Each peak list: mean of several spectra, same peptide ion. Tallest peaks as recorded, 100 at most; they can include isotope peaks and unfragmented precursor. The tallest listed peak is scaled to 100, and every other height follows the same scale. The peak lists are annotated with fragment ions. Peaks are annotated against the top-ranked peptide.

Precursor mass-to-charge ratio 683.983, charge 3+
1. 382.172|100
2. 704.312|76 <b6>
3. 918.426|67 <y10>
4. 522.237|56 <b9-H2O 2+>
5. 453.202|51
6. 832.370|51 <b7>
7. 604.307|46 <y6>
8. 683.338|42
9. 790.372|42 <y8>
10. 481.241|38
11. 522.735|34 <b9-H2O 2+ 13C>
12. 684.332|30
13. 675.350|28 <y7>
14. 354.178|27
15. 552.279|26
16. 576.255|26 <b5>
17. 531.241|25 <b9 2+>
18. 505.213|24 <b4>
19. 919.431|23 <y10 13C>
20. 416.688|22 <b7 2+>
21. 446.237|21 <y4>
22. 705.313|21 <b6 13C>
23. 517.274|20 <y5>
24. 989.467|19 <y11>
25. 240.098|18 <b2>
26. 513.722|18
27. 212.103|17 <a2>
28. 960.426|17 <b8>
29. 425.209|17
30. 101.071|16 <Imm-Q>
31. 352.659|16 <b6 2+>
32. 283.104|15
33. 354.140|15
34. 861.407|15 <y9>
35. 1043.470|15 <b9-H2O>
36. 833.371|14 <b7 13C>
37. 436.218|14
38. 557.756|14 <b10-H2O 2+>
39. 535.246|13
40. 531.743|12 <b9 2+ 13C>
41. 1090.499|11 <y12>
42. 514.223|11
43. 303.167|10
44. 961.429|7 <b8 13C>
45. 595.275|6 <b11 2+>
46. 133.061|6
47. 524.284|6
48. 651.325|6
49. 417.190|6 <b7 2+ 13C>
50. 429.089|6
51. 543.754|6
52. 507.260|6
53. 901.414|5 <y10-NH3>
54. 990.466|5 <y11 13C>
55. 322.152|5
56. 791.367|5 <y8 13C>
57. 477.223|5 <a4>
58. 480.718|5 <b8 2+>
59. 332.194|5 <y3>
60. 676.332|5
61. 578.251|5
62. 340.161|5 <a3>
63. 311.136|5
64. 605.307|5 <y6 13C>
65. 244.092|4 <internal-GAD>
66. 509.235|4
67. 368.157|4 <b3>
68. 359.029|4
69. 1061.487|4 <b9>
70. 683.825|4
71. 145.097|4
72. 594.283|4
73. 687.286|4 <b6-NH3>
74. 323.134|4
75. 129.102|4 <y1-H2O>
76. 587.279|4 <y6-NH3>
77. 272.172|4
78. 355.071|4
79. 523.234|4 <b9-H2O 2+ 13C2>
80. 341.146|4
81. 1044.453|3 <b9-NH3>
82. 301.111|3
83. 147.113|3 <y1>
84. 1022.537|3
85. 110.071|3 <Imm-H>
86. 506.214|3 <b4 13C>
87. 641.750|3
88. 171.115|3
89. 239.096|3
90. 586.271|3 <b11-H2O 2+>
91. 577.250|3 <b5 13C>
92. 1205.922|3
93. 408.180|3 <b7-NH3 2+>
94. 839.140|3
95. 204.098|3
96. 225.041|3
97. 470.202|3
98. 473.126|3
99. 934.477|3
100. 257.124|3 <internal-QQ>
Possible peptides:
* Q[-17.0265]QQHAQQQTAGADASANNAK (0.99)
Mods: cyclisation to pyroglutamate on Q1; Chemical formula: C81H128N30O33; Calculated monoisotopic mass: 2048.9260 Da; Share of listed intensity explained: 61%; Source protein: Chaperone protein DnaK (dnaK, P0A6Y8); Position in protein: 603-622; Taxon: Escherichia coli

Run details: Species: Escherichia coli. Ion dissociation was performed by HCD.